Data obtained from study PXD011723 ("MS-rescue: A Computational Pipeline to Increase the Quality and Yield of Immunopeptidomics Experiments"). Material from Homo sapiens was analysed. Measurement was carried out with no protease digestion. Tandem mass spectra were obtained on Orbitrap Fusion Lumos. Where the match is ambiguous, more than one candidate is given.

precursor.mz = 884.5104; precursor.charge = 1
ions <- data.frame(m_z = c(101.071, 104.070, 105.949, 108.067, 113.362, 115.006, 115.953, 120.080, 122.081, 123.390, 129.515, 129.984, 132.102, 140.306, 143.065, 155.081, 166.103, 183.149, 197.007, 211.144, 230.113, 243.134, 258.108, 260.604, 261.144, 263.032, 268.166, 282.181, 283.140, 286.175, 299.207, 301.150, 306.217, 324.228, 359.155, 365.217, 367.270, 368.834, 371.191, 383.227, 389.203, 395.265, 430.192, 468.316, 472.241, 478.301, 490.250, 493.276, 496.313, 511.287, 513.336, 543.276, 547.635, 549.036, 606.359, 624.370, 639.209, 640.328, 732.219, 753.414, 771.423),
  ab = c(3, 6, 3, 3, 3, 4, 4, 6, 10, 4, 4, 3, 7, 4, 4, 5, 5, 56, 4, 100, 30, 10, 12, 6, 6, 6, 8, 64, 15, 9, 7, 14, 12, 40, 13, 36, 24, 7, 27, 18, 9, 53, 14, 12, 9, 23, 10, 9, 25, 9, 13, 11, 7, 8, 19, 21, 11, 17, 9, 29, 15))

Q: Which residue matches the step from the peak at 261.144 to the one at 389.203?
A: Delta = 128.059; match: glutamine (Q) (residue mass 128.059).

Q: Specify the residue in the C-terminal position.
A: That is leucine or isoleucine (L/I).

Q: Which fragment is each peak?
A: Q immonium 101.071, y1 132.102, a2 183.149, b2 211.144, TQ internal 230.113, y2-H2O 243.134, QE internal 258.108, y2 261.144, IAT-H2O internal 268.166, PIA internal 282.181, ATQ-H2O internal 283.140, IAT internal 286.175, ATQ internal 301.150, b3 324.228, TQE internal 359.155, a4 367.270, y3-H2O 371.191, PIAT internal 383.227, y3 389.203, b4 395.265, ATQE internal 430.192, a5 468.316, y4-H2O 472.241, b5-H2O 478.301, y4 490.250, b5 496.313, PIATQ internal 511.287, y5-H2O 543.276, b6-H2O 606.359, b6 624.370, PIATQE internal 640.328, b7 753.414, y7 771.423

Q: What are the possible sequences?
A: LPIATQEL [0.99]

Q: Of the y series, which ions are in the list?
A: y1, y2, y3, y4 and y7.

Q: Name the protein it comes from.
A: Extended synaptotagmin-2 (ESYT2, A0FGR8), residues 762 to 769.

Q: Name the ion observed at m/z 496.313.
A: m/z: 496.313 | Ion: b5 | Description: the first 5 residues (LPIAT), charge 1+

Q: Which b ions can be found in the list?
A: b2, b3, b4, b5, b6 and b7.